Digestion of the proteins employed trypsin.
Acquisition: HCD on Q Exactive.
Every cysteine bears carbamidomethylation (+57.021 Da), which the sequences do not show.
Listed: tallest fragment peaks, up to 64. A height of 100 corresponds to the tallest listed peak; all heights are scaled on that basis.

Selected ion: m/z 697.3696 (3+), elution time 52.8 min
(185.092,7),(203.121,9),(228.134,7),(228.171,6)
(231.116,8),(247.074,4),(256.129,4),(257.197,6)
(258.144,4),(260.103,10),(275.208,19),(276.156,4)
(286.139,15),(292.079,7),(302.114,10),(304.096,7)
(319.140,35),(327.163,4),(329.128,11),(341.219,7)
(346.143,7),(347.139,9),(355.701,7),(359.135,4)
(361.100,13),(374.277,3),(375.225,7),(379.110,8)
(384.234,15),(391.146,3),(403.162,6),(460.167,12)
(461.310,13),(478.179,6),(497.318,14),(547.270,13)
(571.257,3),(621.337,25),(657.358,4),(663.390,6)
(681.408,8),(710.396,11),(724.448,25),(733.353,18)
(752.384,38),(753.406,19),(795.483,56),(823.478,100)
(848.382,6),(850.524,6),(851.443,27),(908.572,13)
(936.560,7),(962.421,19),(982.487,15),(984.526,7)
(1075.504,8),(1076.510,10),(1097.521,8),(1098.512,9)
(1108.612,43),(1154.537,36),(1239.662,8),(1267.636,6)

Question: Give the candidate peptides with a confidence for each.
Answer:
  LNRLPSAALGDMVMCSVKK 99%

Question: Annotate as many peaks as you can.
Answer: 185.092 internal PS; 203.121 internal MV-CO; 228.134 b2; 228.171 internal VK; 231.116 internal MV; 247.074 internal DM; 256.129 internal PSA; 257.197 y2-H2O; 275.208 y2; 286.139 internal LGD; 292.079 internal MC; 304.096 internal GDM; 329.128 internal CSV-H2O; 346.143 internal DMV; 347.139 internal CSV; 361.100 internal MCS-H2O; 374.277 y3; 379.110 internal MCS; 384.234 b3; 391.146 internal VMC; 403.162 internal GDMV; 461.310 y4; 478.179 internal VMCS; 497.318 b4; 621.337 y5; 663.390 b6-H2O; 681.408 b6; 752.384 y6; 795.483 a8; 823.478 b8; 851.443 y7; 908.572 a9; 936.560 b9; 982.487 y8; 1097.521 y9; 1108.612 b11; 1154.537 y10; 1239.662 b12; 1267.636 y11